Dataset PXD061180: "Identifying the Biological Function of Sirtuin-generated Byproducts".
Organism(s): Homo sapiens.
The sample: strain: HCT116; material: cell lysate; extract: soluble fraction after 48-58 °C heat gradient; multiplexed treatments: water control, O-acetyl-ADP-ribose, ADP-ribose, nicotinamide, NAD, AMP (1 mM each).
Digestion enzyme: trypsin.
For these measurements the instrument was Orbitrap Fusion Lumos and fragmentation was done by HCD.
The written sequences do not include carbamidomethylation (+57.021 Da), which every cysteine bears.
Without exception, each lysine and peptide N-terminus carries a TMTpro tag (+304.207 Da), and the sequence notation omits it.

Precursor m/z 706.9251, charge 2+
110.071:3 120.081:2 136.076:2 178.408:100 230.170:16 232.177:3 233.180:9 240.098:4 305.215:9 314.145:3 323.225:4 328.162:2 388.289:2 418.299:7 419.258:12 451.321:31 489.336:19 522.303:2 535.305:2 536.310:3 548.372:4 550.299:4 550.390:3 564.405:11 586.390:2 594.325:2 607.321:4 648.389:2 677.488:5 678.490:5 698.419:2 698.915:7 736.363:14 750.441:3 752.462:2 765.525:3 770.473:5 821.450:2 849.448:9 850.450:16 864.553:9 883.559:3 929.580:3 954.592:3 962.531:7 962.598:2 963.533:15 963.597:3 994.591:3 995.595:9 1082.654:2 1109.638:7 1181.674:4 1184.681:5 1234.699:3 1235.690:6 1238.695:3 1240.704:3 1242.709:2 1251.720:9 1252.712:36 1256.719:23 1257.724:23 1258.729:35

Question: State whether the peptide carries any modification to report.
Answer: The answer is no.

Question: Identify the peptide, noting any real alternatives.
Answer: NMGEILK
Estimated probability: 99%
Runners-up: none in contention

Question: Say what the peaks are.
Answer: 305.215 [tag ion] | 419.258 [b1+] | 451.321 [y1+] | 522.303 [a2+] | 550.299 [b2+] | 564.405 [y2+] | 607.321 [b3+] | 677.488 [y3+] | 698.419 [precursor-NH3++] | 736.363 [b4+] | 821.450 [a5+] | 849.448 [b5+] | 962.531 [b6+] | 994.591 [y6+]

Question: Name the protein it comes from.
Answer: 2-iminobutanoate/2-iminopropanoate deaminase (RIDA, P52758), residues 61 to 67.

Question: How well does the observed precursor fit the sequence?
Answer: Taking 706.9250 as the calculated m/z, the error equals +0.2 ppm.

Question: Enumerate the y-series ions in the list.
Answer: y1, y2, y3 and y6.

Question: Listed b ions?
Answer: b1, b2, b3, b4, b5 and b6.